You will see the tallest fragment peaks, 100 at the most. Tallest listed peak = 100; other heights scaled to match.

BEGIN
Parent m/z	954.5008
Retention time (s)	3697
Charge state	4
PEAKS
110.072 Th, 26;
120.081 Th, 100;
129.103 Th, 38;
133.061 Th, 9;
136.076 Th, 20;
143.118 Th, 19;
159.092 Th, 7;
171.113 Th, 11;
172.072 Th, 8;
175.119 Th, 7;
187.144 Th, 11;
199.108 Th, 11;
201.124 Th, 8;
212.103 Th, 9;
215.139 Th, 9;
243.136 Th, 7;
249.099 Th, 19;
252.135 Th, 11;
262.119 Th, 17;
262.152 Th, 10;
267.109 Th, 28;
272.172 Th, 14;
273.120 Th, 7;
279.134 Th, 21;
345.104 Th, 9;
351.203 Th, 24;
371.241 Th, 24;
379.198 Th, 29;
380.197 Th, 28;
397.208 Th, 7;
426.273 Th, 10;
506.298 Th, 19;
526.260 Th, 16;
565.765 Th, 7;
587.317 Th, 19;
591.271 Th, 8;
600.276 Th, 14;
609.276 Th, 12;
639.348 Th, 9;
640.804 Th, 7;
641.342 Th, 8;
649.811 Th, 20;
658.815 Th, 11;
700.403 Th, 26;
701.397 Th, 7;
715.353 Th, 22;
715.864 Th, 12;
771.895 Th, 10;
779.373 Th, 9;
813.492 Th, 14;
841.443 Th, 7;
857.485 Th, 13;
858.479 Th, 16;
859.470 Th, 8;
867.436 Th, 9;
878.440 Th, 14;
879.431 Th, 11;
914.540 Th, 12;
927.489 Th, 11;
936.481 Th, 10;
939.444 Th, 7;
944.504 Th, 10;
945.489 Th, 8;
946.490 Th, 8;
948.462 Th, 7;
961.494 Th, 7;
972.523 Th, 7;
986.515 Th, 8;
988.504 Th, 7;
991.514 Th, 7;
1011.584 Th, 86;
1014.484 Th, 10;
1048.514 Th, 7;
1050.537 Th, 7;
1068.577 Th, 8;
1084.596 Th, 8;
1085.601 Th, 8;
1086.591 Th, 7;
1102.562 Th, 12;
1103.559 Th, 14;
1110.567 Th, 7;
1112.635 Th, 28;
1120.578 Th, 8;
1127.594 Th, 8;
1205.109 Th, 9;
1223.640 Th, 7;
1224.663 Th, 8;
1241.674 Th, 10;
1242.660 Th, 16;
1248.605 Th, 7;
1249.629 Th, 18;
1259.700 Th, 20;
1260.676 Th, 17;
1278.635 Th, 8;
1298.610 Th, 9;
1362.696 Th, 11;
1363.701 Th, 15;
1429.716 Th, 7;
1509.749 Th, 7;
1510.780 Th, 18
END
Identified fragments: 175.119 (y1 +R); 272.172 (y2 +P); 371.241 (y3 +V); 587.317 (y5 +TD); 700.403 (y6 +L); 813.492 (y7 +I); 914.540 (y8 +T); 1011.584 (y9 +P); 506.298 (y9(2+)); 1112.635 (y10 +T); 1259.700 (y11 +F); 267.109 (b2 +EH); 380.197 (b3 +I); 565.765 (b11(2+)); 609.276 (b12(2+) +S); 658.815 (b13(2+) +V); 1429.716 (b14 +L); 715.353 (b14(2+)); 771.895 (b15(2+) +L); 1205.109 (b25(2+)); 1278.635 (b26(2+) +F); 1110.567 (b33(3+)); 1241.674 (y11-H2O); 1242.660 (y11-NH3); 249.099 (b2-H2O); 600.276 (b12-H2O(2+)); 1298.610 (b13-H2O); 649.811 (b13-H2O(2+)); 143.118 (int(AV-CO)); 171.113 (int(AV)); 172.072 (int(GN)); 187.144 (int(TI-CO)); 199.108 (int(TP)); 215.139 (int(TI)); 262.119 (int(NF)); 397.208 (int(PDAL)); 110.072 (immonium H); 120.081 (immonium F)
Peptide: EHIADAVEHGASVLLGGKPDALGGNFFTPTILTDVPR [80%]; or EHIADAVEHGASVLLGGQPDALGGNFFTPTILTDVPR [15%]
Neutral mass: 3813.974 Da

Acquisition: The proteins were cleaved with trypsin. How were the spectra acquired? On Q Exactive, using HCD.